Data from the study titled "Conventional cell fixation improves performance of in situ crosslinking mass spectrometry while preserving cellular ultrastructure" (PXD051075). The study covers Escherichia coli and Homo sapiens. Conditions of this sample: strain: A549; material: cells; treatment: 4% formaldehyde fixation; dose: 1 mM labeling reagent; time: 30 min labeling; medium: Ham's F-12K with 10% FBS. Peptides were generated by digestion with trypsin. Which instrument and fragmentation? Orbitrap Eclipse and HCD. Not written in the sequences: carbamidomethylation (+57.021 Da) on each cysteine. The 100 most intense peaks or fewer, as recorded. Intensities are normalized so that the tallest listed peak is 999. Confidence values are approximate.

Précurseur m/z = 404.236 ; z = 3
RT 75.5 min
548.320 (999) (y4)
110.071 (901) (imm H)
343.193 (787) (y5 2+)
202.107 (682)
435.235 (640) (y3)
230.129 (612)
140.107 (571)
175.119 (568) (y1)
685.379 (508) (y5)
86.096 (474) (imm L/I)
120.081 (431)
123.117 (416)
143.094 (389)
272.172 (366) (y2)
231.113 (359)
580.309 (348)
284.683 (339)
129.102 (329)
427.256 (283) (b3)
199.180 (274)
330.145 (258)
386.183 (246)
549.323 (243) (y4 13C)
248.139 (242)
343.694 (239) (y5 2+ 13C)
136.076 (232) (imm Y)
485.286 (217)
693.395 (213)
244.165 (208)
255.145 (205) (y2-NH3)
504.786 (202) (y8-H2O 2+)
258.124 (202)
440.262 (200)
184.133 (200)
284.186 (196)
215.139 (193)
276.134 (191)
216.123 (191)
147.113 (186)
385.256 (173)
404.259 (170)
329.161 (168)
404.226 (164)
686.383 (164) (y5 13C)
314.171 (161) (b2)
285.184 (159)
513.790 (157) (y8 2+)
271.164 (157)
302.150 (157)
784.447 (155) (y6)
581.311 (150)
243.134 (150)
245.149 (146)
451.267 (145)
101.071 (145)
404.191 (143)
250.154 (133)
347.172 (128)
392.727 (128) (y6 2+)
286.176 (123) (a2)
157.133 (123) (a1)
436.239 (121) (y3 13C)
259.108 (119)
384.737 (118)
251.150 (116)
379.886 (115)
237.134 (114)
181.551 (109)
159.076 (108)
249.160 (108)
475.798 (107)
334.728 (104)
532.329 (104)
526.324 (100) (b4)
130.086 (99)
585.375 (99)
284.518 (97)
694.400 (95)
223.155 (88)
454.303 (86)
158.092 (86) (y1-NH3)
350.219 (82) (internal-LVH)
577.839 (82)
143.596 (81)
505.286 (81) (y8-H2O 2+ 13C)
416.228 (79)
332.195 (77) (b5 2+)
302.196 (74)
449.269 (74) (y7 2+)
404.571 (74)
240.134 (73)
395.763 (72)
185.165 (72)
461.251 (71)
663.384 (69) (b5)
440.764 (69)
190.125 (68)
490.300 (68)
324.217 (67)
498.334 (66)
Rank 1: K(+56.03)ELVHLYPR
Reliability: weak
Not ruled out: (+56.03)-KELVHLYPR (very weak)
Protein's organism: Homo sapiens
Observed mass: 1209.686 Da